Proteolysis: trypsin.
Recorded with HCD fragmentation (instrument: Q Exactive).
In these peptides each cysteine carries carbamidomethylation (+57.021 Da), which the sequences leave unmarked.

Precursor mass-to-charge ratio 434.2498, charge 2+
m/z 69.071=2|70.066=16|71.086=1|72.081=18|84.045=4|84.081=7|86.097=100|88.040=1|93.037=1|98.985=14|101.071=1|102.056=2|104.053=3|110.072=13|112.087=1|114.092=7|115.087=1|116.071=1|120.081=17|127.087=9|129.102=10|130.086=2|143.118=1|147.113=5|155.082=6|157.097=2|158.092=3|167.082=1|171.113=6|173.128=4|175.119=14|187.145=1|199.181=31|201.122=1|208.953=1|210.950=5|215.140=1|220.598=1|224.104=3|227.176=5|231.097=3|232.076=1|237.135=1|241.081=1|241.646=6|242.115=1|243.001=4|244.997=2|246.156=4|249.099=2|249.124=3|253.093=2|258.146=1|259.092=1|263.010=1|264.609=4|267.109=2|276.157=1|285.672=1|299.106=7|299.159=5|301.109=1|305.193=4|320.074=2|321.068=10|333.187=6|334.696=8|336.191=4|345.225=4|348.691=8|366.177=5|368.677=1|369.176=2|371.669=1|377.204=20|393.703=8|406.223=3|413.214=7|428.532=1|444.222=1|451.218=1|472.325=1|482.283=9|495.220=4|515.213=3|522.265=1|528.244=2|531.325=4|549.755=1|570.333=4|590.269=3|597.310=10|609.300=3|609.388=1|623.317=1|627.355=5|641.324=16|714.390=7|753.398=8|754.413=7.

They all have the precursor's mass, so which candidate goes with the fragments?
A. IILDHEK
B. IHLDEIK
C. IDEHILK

A fits best. Compare the matched b and y ions: 7 for A, 2 for B and 3 for C.

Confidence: confident
Identified fragments:
147.113  y(1)
276.157  y(2)
413.214  y(3)
528.244  y(4)
641.324  y(5)
754.413  y(6)
227.176  b(2)
129.102  y(1)-H2O
130.086  y(1)-NH3
258.146  y(2)-H2O
623.317  y(5)-H2O
199.181  a(2)
366.177  internal LDH
495.220  internal LDHE
84.045  imm(E-H2O)
84.081  imm(K-NH3)
86.097  imm(L/I)
88.040  imm(D)
102.056  imm(E)
110.072  imm(H)
Apparently also in the isolation window: IGVDHVAR (2+), giving b(2) 171.113, y(1) 175.119, y(2) 246.156, y(3) 345.225, y(4) 482.283, b(5) 522.265, y(5) 597.310, y(7) 753.398